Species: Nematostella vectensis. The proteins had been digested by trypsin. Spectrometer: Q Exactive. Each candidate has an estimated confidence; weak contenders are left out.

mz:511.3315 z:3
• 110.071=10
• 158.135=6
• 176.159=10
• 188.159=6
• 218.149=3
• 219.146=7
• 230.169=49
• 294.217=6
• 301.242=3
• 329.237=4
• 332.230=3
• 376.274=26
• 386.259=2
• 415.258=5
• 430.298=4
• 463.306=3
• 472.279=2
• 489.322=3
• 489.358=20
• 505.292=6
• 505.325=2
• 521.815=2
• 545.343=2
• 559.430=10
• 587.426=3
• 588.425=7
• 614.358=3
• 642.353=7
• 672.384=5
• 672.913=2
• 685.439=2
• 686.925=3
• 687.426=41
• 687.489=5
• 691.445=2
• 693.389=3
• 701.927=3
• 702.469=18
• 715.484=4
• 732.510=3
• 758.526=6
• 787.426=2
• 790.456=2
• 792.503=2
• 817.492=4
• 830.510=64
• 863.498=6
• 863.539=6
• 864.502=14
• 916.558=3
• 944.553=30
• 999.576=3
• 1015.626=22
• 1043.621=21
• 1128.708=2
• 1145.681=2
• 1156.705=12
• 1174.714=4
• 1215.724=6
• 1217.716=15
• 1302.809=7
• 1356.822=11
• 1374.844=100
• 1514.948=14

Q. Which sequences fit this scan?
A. {"[+229.1629]-K[+229.1629]QDNVIK[+229.1629]": "very strong"}

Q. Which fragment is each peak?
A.
376.274  y1+
489.358  y2+
588.425  y3+
702.469  y4+
817.492  y5+
587.426  b1+
294.217  b1++
715.484  b2+
830.510  b3+
944.553  b4+
1043.621  b5+
1156.705  b6+
685.439  y4-NH3+
559.430  a1+
687.489  a2+
916.558  a4+
1015.626  a5+
1128.708  a6+
505.325  precursor-H2O+++
230.169  tag ion

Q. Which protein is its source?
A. Dehydrogenase/reductase SDR family member 4 (NEMVEDRAFT_v1g130952, A7STD1), residues 46 to 52.

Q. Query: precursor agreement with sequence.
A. Taking 511.3307 as the calculated m/z, the error equals +1.6 ppm.